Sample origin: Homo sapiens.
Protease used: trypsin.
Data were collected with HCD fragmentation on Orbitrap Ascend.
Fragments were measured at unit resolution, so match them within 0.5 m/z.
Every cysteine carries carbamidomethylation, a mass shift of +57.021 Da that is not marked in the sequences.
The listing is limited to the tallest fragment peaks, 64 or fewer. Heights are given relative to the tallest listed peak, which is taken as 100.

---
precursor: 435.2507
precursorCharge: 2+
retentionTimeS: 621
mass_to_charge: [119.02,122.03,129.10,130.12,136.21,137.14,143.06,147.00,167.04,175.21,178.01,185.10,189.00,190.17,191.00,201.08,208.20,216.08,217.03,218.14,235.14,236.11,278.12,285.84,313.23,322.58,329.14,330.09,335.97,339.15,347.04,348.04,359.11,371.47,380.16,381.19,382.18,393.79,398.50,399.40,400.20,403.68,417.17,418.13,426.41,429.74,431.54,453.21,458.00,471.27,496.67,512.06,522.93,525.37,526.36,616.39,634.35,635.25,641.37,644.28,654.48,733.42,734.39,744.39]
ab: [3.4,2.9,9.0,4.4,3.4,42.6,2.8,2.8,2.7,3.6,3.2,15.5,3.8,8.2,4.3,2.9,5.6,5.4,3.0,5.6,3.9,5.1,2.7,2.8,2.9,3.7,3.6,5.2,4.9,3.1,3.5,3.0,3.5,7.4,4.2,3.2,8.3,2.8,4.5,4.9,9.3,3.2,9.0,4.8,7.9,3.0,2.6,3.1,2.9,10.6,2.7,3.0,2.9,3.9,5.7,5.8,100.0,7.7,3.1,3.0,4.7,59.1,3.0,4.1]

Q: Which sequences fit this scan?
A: K(+8)VYASQR(+10) [99%]

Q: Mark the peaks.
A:
m/z 185.10: y1+
m/z 208.20: a2+
m/z 218.14: b2-H2O+
m/z 313.23: y2+
m/z 382.18: y3-H2O+ or b3-NH3+
m/z 400.20: y3+
m/z 471.27: y4+
m/z 616.39: y5-H2O+
m/z 634.35: y5+
m/z 635.25: y5+ iso1
m/z 733.42: y6+
m/z 734.39: y6+ iso1